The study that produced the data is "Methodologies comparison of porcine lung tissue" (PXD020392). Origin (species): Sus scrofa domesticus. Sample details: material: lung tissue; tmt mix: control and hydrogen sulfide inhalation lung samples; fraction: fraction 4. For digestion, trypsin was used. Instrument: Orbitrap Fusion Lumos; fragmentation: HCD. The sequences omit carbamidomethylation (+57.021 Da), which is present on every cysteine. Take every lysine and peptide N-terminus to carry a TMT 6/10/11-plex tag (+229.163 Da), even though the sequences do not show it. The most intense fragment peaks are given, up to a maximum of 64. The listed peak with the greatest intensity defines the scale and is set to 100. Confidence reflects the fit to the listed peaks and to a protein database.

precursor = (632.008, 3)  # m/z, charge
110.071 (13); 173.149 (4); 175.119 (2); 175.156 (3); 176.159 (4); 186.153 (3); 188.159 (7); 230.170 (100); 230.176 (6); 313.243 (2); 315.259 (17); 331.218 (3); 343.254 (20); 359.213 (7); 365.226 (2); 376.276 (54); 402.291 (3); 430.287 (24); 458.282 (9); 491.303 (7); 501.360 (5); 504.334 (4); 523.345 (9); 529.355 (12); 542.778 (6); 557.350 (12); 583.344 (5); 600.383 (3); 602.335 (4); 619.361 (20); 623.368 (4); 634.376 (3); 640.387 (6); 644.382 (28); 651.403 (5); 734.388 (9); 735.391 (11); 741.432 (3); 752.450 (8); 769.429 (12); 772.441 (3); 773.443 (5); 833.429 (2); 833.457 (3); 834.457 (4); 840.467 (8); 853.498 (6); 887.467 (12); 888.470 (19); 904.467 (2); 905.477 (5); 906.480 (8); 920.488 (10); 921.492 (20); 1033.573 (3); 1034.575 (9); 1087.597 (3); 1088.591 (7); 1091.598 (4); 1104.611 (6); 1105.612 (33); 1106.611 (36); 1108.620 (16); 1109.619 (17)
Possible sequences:
#1 EVVM(+15.99)EAHTTQFK - 0.99
PTMs: oxidation on M4; Chemical formula: C78[13C]8H138N18[15N]2O25S; Calculated mass: 1893.0072 Da; Measured neutral mass: 1893.002 Da; Order taken from the database: M4-E5
Assigned peaks: imm(H) (110.071), cleaved tag (230.170), a1 (331.218), b1 (359.213), y1 (376.276), a2 (430.287), b2 (458.282), y2 (523.345), a3 (529.355), b3 (557.350), y3-NH3 (634.376), b4-CH4SO (640.387), y3 (651.403), y4 (752.450), b5-CH4SO (769.429), b5 (833.429), b6-CH4SO (840.467), y5 (853.498), b6 (904.467)
Probable co-eluting peptide: LSVDQDK, charge 2, m/z 631.87; its peaks: y2 (491.303), y3 (619.361), b4 (644.382), y4 (734.388), b5 (772.441), y5 (833.457), b6 (887.467), y6 (920.488)